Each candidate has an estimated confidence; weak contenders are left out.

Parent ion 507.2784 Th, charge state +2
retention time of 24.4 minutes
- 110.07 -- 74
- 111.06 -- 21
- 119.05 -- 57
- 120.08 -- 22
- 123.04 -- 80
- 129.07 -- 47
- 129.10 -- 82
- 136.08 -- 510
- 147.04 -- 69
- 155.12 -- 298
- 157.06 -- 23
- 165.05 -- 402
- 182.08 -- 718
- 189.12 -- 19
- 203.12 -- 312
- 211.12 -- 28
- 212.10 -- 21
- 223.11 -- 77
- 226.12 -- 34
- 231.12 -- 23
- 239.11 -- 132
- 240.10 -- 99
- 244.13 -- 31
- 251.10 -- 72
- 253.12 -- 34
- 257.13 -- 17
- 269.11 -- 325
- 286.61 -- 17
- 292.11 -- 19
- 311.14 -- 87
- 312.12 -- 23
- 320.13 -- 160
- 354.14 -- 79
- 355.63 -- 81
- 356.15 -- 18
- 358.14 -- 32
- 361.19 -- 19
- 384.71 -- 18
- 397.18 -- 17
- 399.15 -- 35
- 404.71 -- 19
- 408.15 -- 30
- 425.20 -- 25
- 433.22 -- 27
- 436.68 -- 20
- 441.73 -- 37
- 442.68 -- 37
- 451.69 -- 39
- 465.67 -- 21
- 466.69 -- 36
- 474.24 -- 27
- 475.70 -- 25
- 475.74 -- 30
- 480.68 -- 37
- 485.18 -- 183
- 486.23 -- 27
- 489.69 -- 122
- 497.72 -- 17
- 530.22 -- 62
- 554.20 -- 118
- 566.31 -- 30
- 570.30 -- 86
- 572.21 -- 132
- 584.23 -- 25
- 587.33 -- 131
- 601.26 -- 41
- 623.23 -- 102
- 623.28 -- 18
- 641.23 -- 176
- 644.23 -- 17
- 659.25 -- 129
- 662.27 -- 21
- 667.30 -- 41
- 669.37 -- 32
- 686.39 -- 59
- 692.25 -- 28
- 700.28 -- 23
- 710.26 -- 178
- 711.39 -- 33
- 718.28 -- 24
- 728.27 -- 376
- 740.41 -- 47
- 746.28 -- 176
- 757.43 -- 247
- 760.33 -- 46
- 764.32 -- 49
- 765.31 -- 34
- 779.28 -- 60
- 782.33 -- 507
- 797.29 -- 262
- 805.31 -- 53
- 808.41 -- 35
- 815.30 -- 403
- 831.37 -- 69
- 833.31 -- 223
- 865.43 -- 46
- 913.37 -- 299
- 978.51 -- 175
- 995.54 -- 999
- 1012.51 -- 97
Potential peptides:
1. QQAVRQNGL (very likely)
Explained intensity: 11%
Cleavages seen: 6 of 8
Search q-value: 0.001
Organism: Homo sapiens
Fragment matches:
- y2, 189.12
- b2-H2O, 239.11
- b2-NH3, 240.10
- b2, 257.13
- b3-NH3, 311.14
- b7-NH3²⁺, 404.71
- b8-NH3²⁺, 433.22
- b8²⁺, 441.73
- b5-NH3, 566.31
- y5-NH3, 570.30
- y5, 587.33
- y6-NH3, 669.37
- y6, 686.39
- b6, 711.39
- y7-NH3, 740.41
- y7, 757.43
- b7-NH3, 808.41
- b8-NH3, 865.43
Apparently also in the isolation window: HTDMSSSSY, charge 2, m/z 507.70; its peaks: y1 182.08, y2 269.11, b3 354.14, y3 356.15, b4 485.18, b5 572.21, b6 659.25, b7 746.28, b8 833.31

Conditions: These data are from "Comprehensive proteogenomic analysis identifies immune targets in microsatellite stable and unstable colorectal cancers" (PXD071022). Sample origin: Homo sapiens. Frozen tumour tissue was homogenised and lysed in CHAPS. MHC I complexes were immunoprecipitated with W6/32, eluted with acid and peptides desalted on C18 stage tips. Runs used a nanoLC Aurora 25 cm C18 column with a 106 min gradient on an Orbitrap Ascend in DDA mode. Experimental condition: material: primary tumor tissue (colon); clinical group: colorectal adenocarcinoma; extract: HLA class I peptides (W6/32 immunoprecipitation). No enzymatic digestion preceded the measurement of these peptides. The experiment used Orbitrap Ascend as its mass spectrometer.